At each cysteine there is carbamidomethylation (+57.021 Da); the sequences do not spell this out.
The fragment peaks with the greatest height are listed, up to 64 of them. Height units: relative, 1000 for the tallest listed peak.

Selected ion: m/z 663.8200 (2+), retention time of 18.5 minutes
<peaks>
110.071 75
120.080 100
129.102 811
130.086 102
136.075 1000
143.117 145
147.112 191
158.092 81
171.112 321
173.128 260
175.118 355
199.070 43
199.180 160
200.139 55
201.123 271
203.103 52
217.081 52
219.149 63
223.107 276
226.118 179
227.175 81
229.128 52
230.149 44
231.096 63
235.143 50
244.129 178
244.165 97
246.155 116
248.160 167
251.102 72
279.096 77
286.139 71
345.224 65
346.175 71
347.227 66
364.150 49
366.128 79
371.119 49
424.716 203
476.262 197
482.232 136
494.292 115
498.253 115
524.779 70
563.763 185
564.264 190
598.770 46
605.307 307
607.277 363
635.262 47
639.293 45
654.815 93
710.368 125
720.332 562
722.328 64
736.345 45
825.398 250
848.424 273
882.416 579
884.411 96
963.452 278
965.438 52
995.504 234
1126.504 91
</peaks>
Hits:
- LSYDKDEMVAR (confidence 99%)
Formula: C56H91N15O20S
Precursor mass error: -2.3 ppm
Cleavages seen: 10 of 10
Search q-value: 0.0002
Precursor neutral mass: 1325.625 Da
Fragment ions: 136.075 -> Y immonium, 720.332 -> y6, 607.277 -> y10 2+, 175.118 -> y1, 171.112 -> int. VA, 605.307 -> y5, 963.452 -> y8, 223.107 -> int. SY-CO, 848.424 -> y7, 201.123 -> b2, 173.128 -> a2, 424.716 -> y7 2+, 476.262 -> y4, 564.264 -> y9 2+ iso1, 563.763 -> y9 2+, 244.129 -> int. DK, 143.117 -> int. VA-CO, 482.232 -> y8 2+, 246.155 -> y2, 654.815 -> prec-H2O 2+, 1126.504 -> y9, 158.092 -> y1-NH3, 366.128 -> int. SYD, 279.096 -> int. YD, 251.102 -> int. SY, 346.175 -> b3-H2O, 345.224 -> y3, 722.328 -> b6, 229.128 -> y2-NH3, 598.770 -> y10-NH3 2+

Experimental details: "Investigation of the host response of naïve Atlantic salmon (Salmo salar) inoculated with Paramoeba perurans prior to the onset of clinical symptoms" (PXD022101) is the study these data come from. Taxonomy: Salmo salar. Recorded for this sample: material: blood serum. Digestion enzyme: trypsin. Acquisition details: instrument Q Exactive, fragmentation HCD.